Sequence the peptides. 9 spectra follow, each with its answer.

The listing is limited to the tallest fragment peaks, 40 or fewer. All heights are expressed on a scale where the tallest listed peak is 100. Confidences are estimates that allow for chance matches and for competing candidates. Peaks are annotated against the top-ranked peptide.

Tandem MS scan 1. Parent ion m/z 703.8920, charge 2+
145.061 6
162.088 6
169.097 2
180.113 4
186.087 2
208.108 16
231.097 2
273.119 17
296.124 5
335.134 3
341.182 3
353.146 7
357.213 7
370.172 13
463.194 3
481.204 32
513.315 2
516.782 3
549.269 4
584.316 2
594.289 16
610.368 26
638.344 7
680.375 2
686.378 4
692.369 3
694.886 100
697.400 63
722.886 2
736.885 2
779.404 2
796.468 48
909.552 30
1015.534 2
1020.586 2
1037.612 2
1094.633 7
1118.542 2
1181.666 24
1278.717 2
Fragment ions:
* 145.06 = int SG
* 169.10 = int PA
* 186.09 = int GQ
* 208.11 = b2-H2O
* 273.12 = int SGQ
* 296.12 = b3-NH3
* 353.15 = b4-NH3
* 357.21 = y4
* 370.17 = b4
* 481.20 = b5-NH3
* 513.32 = y5
* 516.78 = b10-H2O 2+
* 594.29 = b6-NH3
* 610.37 = y6
* 638.34 = b13 2+
* 680.38 = y7-NH3
* 692.37 = b7-H2O
* 694.89 = parent-H2O 2+
* 697.40 = y7
* 779.40 = b8-H2O
* 796.47 = y8
* 909.55 = y9
* 1020.59 = y10-NH3
* 1037.61 = y10
* 1094.63 = y11
* 1181.67 = y12
* 1278.72 = y13
First choice: QPSGQLVSPRPAGL
Reliability: secure
Close rivals: none close

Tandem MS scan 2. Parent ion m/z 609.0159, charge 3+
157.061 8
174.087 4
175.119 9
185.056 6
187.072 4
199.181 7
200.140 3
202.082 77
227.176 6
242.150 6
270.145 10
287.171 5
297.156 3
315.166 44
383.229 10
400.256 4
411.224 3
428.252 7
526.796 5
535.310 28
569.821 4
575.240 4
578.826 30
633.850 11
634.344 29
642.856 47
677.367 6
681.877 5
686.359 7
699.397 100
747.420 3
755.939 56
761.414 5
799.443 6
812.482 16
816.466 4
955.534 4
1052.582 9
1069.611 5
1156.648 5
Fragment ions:
* 174.09 = a2
* 175.12 = y1
* 185.06 = b2-NH3
* 199.18 = int LL-CO
* 202.08 = b2
* 227.18 = int LL
* 242.15 = int LQ
* 287.17 = a3
* 297.16 = b3-H2O
* 315.17 = b3
* 400.26 = a4
* 411.22 = b4-NH3
* 428.25 = b4
* 526.80 = y10-NH3 2+
* 535.31 = y10 2+
* 569.82 = y11-H2O 2+
* 578.83 = y11 2+
* 633.85 = y12-H2O 2+
* 634.34 = y12-NH3 2+
* 642.86 = y12 2+
* 686.36 = y6-NH3
* 699.40 = y13 2+
* 747.42 = y14-NH3 2+
* 755.94 = y14 2+
* 799.44 = y7-NH3
* 812.48 = y15 2+
* 816.47 = y7
* 955.53 = y9-NH3
* 1052.58 = y10-NH3
* 1069.61 = y10
* 1156.65 = y11
First choice: SNLLLQSPGVLTAARER
Reliability: secure
Close rivals: none close

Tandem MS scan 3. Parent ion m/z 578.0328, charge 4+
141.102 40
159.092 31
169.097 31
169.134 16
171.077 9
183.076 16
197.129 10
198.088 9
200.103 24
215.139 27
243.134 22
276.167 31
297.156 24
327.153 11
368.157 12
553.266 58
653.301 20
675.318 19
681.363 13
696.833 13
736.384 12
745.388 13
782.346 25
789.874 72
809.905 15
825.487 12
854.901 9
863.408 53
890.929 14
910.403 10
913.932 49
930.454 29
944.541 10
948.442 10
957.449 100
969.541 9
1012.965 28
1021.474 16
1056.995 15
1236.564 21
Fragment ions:
* 141.10 = int PA-CO
* 159.09 = W immonium
* 169.10 = int PA
* 169.13 = a2
* 197.13 = b2
* 200.10 = int AQ
* 297.16 = int PAQ
* 327.15 = y5 2+
* 368.16 = y3
* 553.27 = y18 4+
* 653.30 = y5
* 696.83 = y11 2+
* 782.35 = y6
* 789.87 = y12 2+
* 854.90 = y13-NH3 2+
* 863.41 = y13 2+
* 910.40 = y7
* 913.93 = y14 2+
* 948.44 = y15-H2O 2+
* 957.45 = y15 2+
* 1012.97 = y16-NH3 2+
* 1021.47 = y16 2+
* 1057.00 = y17 2+
* 1236.56 = y10
First choice: VPAQSTFWRPQTQEERPHD
Reliability: secure
Close rivals: none close

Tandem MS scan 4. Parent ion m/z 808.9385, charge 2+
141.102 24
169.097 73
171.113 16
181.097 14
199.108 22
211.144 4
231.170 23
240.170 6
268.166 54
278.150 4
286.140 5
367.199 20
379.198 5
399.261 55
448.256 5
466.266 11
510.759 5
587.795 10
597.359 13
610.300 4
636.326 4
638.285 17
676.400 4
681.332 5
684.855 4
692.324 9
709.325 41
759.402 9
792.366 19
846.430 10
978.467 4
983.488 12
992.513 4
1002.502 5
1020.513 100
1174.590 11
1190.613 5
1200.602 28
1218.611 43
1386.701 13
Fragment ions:
* 141.10 = int PA-CO
* 169.10 = int PA
* 171.11 = int AV
* 181.10 = int TP-H2O
* 199.11 = int TP
* 211.14 = int PL
* 231.17 = y2
* 268.17 = int PAV
* 286.14 = b3
* 367.20 = int PTPA
* 399.26 = y4
* 466.27 = int PTPAV
* 510.76 = b10 2+
* 597.36 = y6
* 638.29 = b6
* 681.33 = a7
* 684.86 = b14-H2O 2+
* 709.33 = b7
* 792.37 = b8-H2O
* 992.51 = a10
* 1002.50 = b10-H2O
* 1020.51 = b10
* 1190.61 = a12
* 1200.60 = b12-H2O
* 1218.61 = b12
* 1386.70 = b14
First choice: GDLSQHATPLPTPAVL
Reliability: probable
Close rivals: none close

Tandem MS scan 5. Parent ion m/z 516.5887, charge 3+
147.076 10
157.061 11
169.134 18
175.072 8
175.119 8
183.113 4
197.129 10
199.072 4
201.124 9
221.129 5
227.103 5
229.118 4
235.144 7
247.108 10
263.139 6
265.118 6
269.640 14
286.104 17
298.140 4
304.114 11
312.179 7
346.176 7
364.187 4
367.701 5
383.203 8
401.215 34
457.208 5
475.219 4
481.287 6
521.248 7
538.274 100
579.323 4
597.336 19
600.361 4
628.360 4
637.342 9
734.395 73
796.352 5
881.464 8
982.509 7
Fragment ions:
* 147.08 = a2
* 157.06 = b2-H2O
* 169.13 = int PV-CO
* 175.07 = b2
* 197.13 = int PV
* 201.12 = int EV-CO
* 227.10 = int PE
* 229.12 = int EV
* 235.14 = int VY-CO
* 247.11 = int YT-H2O
* 263.14 = int VY
* 265.12 = int YT
* 269.64 = y4 2+
* 286.10 = b3-H2O
* 304.11 = b3
* 312.18 = y2
* 346.18 = int TFP
* 364.19 = int VYT
* 367.70 = y6 2+
* 383.20 = int PER
* 521.25 = y4-NH3
* 538.27 = y4
* 579.32 = int PVPER
* 637.34 = y5
* 734.40 = y6
* 796.35 = b7-H2O
* 881.46 = y7
* 982.51 = y8
First choice: SSEVYTFPVPERH
Reliability: secure
Close rivals: none close

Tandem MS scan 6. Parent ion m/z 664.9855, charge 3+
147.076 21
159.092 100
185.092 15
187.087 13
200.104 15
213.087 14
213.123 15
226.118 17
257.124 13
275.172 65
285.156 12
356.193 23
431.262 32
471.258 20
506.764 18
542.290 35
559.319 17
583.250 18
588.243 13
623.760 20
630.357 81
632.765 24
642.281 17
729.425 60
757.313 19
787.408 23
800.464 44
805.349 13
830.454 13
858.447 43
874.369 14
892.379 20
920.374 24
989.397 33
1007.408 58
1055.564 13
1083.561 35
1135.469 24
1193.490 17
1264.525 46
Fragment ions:
* 147.08 = y1
* 159.09 = W immonium
* 185.09 = a2
* 200.10 = int AQ
* 213.09 = b2
* 257.12 = int AQG
* 275.17 = y2
* 285.16 = int QGV
* 356.19 = int VAQG
* 431.26 = y4
* 542.29 = y5-NH3
* 559.32 = y5
* 588.24 = b10-H2O 2+
* 623.76 = b11-H2O 2+
* 630.36 = y6
* 632.77 = b11 2+
* 642.28 = int PDSRGE
* 729.43 = y7
* 757.31 = b7
* 800.46 = y8
* 892.38 = a8
* 920.37 = b8
* 989.40 = b9-H2O
* 1007.41 = b9
* 1055.56 = y10-H2O
* 1193.49 = b10
* 1264.53 = b11
First choice: DPDSRGEYSWAVAQGVKQ
Reliability: secure
Close rivals: none close

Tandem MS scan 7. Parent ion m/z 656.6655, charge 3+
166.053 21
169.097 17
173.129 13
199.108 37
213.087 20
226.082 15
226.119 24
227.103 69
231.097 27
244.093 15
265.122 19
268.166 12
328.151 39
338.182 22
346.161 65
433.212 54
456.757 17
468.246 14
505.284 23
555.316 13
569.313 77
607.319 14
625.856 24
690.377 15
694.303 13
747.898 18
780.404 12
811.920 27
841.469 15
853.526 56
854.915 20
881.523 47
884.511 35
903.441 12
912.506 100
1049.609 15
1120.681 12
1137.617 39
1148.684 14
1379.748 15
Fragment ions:
* 169.10 = int AP
* 173.13 = a2
* 199.11 = int EP-CO
* 226.08 = int EN-H2O
* 226.12 = int PQ
* 227.10 = int EP
* 231.10 = y2-H2O
* 244.09 = int EN
* 328.15 = y3-H2O
* 338.18 = b3
* 346.16 = y3
* 456.76 = b8 2+
* 468.25 = int PQIE
* 505.28 = b9 2+
* 569.31 = b10 2+
* 625.86 = b11 2+
* 690.38 = b12 2+
* 811.92 = b14 2+
* 841.47 = b7
* 884.51 = a8
* 912.51 = b8
* 1137.62 = b10
* 1379.75 = b12
First choice: SLHLRFSAPQIENEPET
Reliability: secure
Close rivals: none close

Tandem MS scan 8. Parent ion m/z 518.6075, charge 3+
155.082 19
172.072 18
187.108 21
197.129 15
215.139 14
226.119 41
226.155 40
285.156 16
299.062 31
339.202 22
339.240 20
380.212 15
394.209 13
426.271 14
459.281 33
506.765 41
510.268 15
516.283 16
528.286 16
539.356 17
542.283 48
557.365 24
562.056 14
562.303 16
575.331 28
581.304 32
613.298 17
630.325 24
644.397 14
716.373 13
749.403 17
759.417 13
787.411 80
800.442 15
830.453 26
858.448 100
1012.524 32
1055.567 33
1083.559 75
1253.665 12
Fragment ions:
* 187.11 = y2
* 226.12 = int APG
* 285.16 = int LGN
* 339.20 = int PGAL
* 394.21 = b7 2+
* 506.77 = b10 2+
* 510.27 = int PGALGN
* 716.37 = int PDTRFV
* 759.42 = a7
* 787.41 = b7
* 830.45 = a8
* 858.45 = b8
* 1012.52 = b10
* 1055.57 = a11
* 1083.56 = b11
* 1253.67 = b13
First choice: APDTRFVAPGALGNAP
Reliability: probable
Close rivals: none close

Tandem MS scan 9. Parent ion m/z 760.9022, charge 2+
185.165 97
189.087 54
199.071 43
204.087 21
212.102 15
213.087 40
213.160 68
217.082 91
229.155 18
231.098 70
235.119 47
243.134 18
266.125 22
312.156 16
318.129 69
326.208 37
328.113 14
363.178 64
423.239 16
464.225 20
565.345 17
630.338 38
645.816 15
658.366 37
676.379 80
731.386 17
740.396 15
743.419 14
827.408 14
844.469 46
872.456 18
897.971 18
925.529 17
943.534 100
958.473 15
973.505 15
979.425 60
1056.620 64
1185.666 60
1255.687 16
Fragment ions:
* 185.17 = a2
* 189.09 = int ES-CO
* 199.07 = int ES-H2O
* 213.16 = b2
* 217.08 = int ES
* 231.10 = y2-H2O
* 235.12 = int PH
* 243.13 = int LE
* 266.13 = int HQ
* 318.13 = y3-H2O
* 363.18 = int PHQ
* 464.23 = int TPHQ
* 630.34 = int PHQPAV
* 645.82 = y12-H2O 2+
* 658.37 = b6-H2O
* 676.38 = b6
* 827.41 = y8-H2O
* 844.47 = b8
* 925.53 = b9-H2O
* 943.53 = b9
* 1056.62 = b10
* 1185.67 = b11
First choice: LVTPHQPAVLESET
Reliability: probable
Close rivals: none close

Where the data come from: Note that the peptides were measured with no protease digestion. The peptides were measured on Q Exactive.